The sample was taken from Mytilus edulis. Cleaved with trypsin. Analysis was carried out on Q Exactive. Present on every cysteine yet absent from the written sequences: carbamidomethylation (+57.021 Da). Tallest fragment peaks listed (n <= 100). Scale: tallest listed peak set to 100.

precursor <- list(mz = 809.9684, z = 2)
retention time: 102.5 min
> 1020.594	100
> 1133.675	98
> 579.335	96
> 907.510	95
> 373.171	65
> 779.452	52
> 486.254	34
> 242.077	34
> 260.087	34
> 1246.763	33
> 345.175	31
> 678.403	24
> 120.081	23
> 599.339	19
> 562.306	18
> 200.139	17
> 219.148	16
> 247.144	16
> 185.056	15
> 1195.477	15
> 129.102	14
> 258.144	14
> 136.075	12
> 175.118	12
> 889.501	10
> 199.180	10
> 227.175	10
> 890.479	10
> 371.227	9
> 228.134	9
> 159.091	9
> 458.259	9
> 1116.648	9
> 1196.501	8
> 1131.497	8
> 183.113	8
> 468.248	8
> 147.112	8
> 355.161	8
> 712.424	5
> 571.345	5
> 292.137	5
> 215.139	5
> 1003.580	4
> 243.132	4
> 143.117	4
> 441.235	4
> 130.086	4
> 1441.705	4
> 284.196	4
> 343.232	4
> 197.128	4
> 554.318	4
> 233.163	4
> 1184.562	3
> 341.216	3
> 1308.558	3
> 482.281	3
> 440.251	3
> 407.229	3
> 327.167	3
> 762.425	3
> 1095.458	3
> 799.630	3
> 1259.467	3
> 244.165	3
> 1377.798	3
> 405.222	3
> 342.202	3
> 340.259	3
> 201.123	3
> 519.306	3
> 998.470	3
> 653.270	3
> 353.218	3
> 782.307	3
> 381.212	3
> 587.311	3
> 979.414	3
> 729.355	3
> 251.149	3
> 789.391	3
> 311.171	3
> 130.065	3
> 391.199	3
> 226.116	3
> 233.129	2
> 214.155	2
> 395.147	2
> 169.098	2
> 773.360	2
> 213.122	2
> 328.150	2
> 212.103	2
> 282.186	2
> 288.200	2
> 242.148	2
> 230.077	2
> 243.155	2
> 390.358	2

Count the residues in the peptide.
Peptide length = 15 residues.

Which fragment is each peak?
175.118 y1 +R
288.200 y2 +I
482.281 y4 +GH
579.335 y5 +P
678.403 y6 +V
779.452 y7 +T
907.510 y8 +Q
1020.594 y9 +L
1133.675 y10 +L
1246.763 y11 +I
260.087 b3 +DSG
373.171 b4 +L
486.254 b5 +I
599.339 b6 +L
712.424 b7 +L
562.306 y5-NH3
762.425 y7-NH3
889.501 y8-H2O
890.479 y8-NH3
1116.648 y10-NH3
185.056 b2-H2O
242.077 b3-H2O
355.161 b4-H2O
468.248 b5-H2O
345.175 a4
458.259 a5
571.345 a6
183.113 int TV-H2O
197.128 int VP
199.180 int LI-CO
201.123 int TV
214.155 int LQ-CO
227.175 int LI
242.148 int LQ
251.149 int HI
258.144 int SGL
284.196 int GLI
340.259 int LIL
371.227 int SGLI
405.222 int PGHI

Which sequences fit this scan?
DSGLILLQTVPGHIR 99%